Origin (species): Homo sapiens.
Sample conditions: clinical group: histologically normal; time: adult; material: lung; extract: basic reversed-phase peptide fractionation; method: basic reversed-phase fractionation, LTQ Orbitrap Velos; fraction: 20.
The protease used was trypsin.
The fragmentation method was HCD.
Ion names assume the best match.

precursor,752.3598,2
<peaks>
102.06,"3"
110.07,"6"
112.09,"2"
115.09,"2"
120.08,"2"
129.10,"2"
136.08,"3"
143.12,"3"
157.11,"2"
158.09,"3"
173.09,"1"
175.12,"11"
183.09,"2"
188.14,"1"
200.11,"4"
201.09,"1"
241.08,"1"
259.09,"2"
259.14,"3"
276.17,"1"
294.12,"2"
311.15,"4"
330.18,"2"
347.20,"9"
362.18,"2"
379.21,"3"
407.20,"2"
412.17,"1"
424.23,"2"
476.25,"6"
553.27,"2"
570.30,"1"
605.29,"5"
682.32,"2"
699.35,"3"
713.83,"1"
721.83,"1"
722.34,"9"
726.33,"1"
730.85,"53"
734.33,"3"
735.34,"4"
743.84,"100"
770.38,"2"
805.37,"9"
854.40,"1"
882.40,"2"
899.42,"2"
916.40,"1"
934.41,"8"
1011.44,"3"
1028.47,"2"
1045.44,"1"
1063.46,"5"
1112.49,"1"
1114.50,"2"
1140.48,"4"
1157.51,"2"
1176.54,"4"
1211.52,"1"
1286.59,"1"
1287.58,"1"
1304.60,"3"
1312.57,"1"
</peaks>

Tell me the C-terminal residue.
Arginine, R.

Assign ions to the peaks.
y(1) +R 175.12 | y(2) +T 276.17 | y(3) +A 347.20 | y(4) +E 476.25 | y(5) +E 605.29 | y(6) +E 734.33 | y(7) +A 805.37 | y(8) +E 934.41 | y(9) +E 1063.46 | y(10) +L 1176.54 | y(11) +Q 1304.60 | b(1) +(carb)-R 200.11 | b(4) +QLE 570.30 | b(5) +E 699.35 | b(6) +A 770.38 | b(7) +E 899.42 | b(8) +E 1028.47 | b(9) +E 1157.51 | y(1)-H2O 157.11 | y(1)-NH3 158.09 | y(2)-NH3 259.14 | y(3)-NH3 330.18 | y(8)-H2O 916.40 | y(9)-H2O 1045.44 | y(11)-H2O 1286.59 | y(11)-NH3 1287.58 | b(2)-NH3 311.15 | b(3)-NH3 424.23 | b(4)-NH3 553.27 | b(5)-NH3 682.32 | b(7)-NH3 882.40 | b(8)-NH3 1011.44 | b(9)-NH3 1140.48 | b(10)-NH3 1211.52 | b(11)-NH3 1312.57 | p-NH3^2 743.84 | int. AT 173.09 | int. EA 201.09 | int. EE-H2O 241.08 | int. EE 259.09 | imm E 102.06 | imm R-NH3 112.09

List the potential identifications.
(carb)-RQLEEAEEEATR (near certain)

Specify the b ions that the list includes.
b1, b4, b5, b6, b7, b8 and b9.

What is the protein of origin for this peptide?
Myosin-10 (MYH10, P35580), residues 1884 to 1895.

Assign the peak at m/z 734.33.
Peak at m/z 734.33, assigned y(6): the last 6 residues (EEEATR), charge 1+.

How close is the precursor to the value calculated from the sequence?
Against the calculated m/z of 752.3553, the error is +5.9 ppm.